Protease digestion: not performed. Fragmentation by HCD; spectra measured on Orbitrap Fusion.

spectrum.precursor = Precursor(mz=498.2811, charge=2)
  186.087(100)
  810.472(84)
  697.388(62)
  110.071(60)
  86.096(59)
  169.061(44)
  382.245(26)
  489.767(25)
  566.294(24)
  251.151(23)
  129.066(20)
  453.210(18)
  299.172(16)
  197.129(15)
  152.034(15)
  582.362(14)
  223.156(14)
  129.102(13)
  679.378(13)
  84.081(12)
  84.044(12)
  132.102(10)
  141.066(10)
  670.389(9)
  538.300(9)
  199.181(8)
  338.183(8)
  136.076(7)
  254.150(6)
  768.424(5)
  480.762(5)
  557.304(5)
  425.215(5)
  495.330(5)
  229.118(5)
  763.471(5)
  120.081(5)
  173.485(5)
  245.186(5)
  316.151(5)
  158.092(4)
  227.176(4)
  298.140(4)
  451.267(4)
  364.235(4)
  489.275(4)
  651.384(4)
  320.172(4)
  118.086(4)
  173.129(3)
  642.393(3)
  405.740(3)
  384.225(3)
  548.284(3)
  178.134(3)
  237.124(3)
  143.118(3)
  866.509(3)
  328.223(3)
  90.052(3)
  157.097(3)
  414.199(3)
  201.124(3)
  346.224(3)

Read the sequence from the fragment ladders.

In neutral form, the 2+ precursor at m/z 498.2811 has a mass of 994.548 Da.

y ions read from the C-terminal end; the starting point is water plus a proton (19.018):
y1 132.102: +113.084 = L/I
y2 245.186: +113.084 = L/I
y3 382.245: +137.059 = H
y4 495.330: +113.085 = L/I
y5 582.362: +87.032 = S
y6 697.388: +115.026 = D
y7 810.472: +113.084 = L/I
MH+ - last y ion: 185.08 = perhaps A + N, or G + Q (order unknown)

b-ion ladder, read starting at the N-terminus, from a single proton (1.007):
b2 186.087: +185.080 = perhaps A + N, or G + Q (order unknown)
b3 299.172: +113.085 = L/I
b4 414.199: +115.027 = D

That gives <185.080>LDSLHLL; these steps do not settle the rest. L stands for leucine or isoleucine, which have the same mass.

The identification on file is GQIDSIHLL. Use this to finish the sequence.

Gap 185.080 -> GQ (185.080)
Whole peptide: calculated 994.545 Da, measured 994.548.

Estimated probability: 99%
Ion assignments: y_1 = 132.102 | y_2 = 245.186 | y_3 = 382.245 | y_4 = 495.330 | y_5 = 582.362 | y_6 = 697.388 | y_7 = 810.472 | y_7²⁺ = 405.740 | b_2 = 186.087 | b_3 = 299.172 | b_4 = 414.199 | y_2-H2O = 227.176 | y_3-H2O = 364.235 | y_6-H2O = 679.378 | b_2-NH3 = 169.061 | a_2 = 158.092 | parent-H2O²⁺ = 489.275 | parent-NH3²⁺ = 489.767 | int. SI-CO = 173.129 | int. SI = 201.124 | int. IH-CO = 223.156 | int. ID = 229.118 | int. IH = 251.151 | int. IDS-H2O = 298.140 | int. IDS = 316.151 | int. SIH-H2O = 320.172 | int. SIH = 338.183 | int. SIHL = 451.267 | int. DSIH = 453.210 | immonium Q-NH3 = 84.044 | immonium L/I = 86.096 | immonium H = 110.071